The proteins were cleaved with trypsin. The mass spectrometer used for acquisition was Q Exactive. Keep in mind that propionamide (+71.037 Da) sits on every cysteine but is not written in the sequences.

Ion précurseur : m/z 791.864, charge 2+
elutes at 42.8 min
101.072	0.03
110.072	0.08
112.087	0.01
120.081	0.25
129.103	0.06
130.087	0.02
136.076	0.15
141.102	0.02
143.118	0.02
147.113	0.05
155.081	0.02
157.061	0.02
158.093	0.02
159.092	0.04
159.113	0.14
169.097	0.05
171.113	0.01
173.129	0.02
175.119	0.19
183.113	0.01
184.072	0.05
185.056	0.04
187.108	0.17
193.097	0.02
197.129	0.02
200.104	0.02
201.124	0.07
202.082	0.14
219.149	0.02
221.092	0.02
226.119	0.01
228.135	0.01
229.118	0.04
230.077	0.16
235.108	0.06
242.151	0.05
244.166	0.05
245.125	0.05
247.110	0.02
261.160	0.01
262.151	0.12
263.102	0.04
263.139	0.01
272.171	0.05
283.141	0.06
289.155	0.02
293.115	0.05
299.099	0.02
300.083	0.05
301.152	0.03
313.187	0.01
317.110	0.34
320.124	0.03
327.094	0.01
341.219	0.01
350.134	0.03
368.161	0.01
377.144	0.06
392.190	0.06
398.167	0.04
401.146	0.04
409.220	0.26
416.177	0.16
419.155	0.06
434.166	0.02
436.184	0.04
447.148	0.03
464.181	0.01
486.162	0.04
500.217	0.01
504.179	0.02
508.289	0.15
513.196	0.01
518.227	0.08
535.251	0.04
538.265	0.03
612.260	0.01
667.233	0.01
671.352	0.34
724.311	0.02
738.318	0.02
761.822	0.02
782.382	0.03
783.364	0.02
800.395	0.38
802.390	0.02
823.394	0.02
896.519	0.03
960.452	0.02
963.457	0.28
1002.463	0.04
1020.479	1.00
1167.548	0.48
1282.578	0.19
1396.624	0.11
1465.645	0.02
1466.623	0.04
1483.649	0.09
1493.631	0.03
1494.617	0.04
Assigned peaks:
y1 +R 175.119
y2 +S 262.151
y3 +F 409.220
y4 +V 508.289
y5 +Y 671.352
y6 +E 800.395
y7 +Y 963.457
y8 +G 1020.479
y9 +F 1167.548
y10 +D 1282.578
y11 +N 1396.624
y12 +S 1483.649
b2 +VS 187.108
b3 +N 301.152
b4 +D 416.177
y1-NH3 158.093
y2-NH3 245.125
y3-NH3 392.190
y6-H2O 782.382
y8-H2O 1002.463
y12-H2O 1465.645
y12-NH3 1466.623
b2-H2O 169.097
b3-H2O 283.141
b4-H2O 398.167
a2 159.113
internal-SN-H2O 184.072
internal-GY-CO 193.097
internal-SN 202.082
internal-GY 221.092
internal-ND 230.077
internal-FS 235.108
internal-DF 263.102
internal-YV 263.139
internal-YE 293.115
internal-SND-H2O 299.099
internal-SND 317.110
internal-DFG 320.124
internal-GYE 350.134
internal-FGY 368.161
internal-NDF 377.144
internal-NDFG 434.166
internal-SNDF 464.181
internal-GYEY 513.196
imm(R-NH3) 112.087
imm(F) 120.081
imm(Y) 136.076
Potential peptides:
- VSNDFGYEYVFSR | very strong
Modifications: none; Molecular formula: C73H99N17O23; Theoretical neutral mass: 1581.7100 Da; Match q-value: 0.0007; Neutral mass: 1581.713 Da; Peptide ends: one end was not made by the enzyme; Residues whose order the peaks leave open: none